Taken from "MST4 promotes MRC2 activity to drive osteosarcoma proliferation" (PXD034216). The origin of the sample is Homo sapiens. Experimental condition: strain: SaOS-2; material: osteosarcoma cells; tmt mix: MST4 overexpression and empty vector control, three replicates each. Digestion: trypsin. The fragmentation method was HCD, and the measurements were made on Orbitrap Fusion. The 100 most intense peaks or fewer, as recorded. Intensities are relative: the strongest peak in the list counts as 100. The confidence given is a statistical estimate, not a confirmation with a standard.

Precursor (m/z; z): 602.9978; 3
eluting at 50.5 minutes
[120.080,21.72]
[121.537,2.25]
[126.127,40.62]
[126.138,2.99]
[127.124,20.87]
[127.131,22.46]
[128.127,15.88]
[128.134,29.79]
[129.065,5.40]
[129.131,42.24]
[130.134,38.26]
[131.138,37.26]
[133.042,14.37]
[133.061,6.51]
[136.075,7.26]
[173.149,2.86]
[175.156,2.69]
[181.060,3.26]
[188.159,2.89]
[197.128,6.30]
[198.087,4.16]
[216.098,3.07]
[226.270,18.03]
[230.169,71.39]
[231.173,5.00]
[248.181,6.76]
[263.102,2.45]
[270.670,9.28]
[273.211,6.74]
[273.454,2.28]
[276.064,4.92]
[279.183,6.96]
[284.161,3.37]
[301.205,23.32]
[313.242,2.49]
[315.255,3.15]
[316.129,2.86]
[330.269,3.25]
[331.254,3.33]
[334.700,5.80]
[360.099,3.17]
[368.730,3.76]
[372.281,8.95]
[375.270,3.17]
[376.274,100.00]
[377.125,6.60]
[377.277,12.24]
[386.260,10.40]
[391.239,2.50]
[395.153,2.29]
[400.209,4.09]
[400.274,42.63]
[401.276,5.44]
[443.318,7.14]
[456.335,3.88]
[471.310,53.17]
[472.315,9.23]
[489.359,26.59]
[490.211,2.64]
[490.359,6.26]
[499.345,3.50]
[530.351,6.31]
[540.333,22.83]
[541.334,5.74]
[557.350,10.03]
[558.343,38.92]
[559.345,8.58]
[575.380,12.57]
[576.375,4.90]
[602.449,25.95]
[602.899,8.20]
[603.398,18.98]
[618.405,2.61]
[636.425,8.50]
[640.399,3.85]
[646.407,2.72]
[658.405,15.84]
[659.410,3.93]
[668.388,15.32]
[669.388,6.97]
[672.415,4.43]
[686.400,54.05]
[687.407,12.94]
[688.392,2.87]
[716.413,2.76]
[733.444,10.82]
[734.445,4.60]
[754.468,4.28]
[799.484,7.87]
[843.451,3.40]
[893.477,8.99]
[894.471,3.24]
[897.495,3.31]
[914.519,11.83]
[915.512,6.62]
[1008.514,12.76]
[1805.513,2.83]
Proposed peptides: {"[TMT6plex]-AVASQLDC[Carbamidomethyl]N[Ammonia-loss]FLK[TMT6plex]": 0.90}
Source protein: 26S proteasome regulatory subunit 10B (PSMC6, P62333)
Location: 186-197
Protein's organism: Homo sapiens
Observed mass: 1805.972 Da
Order not fixed by the main ion series: none
What each peak is:
immonium F	120.080
reporter ion	126.127
reporter ion	127.124
reporter ion	127.131
reporter ion	128.127
reporter ion	128.134
reporter ion	129.131
reporter ion	130.134
reporter ion	131.138
immonium C(cam)	133.042
internal SQ-H2O	198.087
internal SQ	216.098
cleaved tag	230.169
cleaved tag iso1	231.173
a(1)	273.211
internal DC[Carbamidomethyl]	276.064
b(1)	301.205
a(2)	372.281
y(1)	376.274
y(1) iso1	377.277
b(2)	400.274
b(2) iso1	401.276
a(3)	443.318
b(3)	471.310
b(3) iso1	472.315
y(2)	489.359
y(2) iso1	490.359
a(4)	530.351
b(4)-H2O	540.333
b(4)-H2O iso1	541.334
b(4)	558.343
b(4) iso1	559.345
y(3)	636.425
a(5)	658.405
a(5) iso1	659.410
b(5)-H2O	668.388
b(5)-H2O iso1	669.388
b(5)	686.400
b(5) iso1	687.407
y(4)-NH3	716.413
y(4)	733.444
y(4) iso1	734.445
b(6)	799.484
y(5)	893.477
b(7)-NH3	897.495
b(7)	914.519